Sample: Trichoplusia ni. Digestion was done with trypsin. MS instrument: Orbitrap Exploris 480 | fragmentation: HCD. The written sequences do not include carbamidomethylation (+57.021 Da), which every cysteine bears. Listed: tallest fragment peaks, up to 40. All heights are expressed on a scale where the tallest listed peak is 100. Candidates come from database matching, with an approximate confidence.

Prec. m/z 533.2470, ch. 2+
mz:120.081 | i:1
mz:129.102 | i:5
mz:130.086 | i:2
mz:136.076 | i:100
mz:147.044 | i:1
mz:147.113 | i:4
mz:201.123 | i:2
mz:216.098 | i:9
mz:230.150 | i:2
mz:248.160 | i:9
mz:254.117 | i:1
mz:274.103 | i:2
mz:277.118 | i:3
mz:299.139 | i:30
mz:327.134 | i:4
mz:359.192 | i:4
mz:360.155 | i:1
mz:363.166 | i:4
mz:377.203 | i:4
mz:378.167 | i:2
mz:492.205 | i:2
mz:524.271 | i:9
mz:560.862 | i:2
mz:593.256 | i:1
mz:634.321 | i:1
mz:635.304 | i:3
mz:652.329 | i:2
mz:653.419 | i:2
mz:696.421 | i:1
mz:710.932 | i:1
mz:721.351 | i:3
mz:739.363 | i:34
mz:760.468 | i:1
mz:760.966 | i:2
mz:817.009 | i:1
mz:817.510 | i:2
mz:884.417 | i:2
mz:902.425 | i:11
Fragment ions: 147.113 (y1 +K), 248.160 (y2 +T), 377.203 (y3 +E), 524.271 (y4 +F), 652.329 (y5 +Q), 739.363 (y6 +S), 902.425 (y7 +Y), 327.134 (b2 +YY), 129.102 (y1-H2O), 130.086 (y1-NH3), 230.150 (y2-H2O), 359.192 (y3-H2O), 634.321 (y5-H2O), 635.304 (y5-NH3), 721.351 (y6-H2O), 884.417 (y7-H2O), 299.139 (a2), 216.098 (internal-SQ), 277.118 (internal-FE), 360.155 (internal-FET-H2O), 363.166 (internal-SQF), 378.167 (internal-FET), 492.205 (internal-SQFE), 120.081 (Imm-F), 136.076 (Imm-Y)
What it could be:
- YYSQFETK 99%
Elemental formula: C50H68N10O16 | Calculated mass: 1064.4815 Da | Protein's organism: Trichoplusia ni | Neutral mass: 1064.479 Da | Residues whose order the peaks leave open: none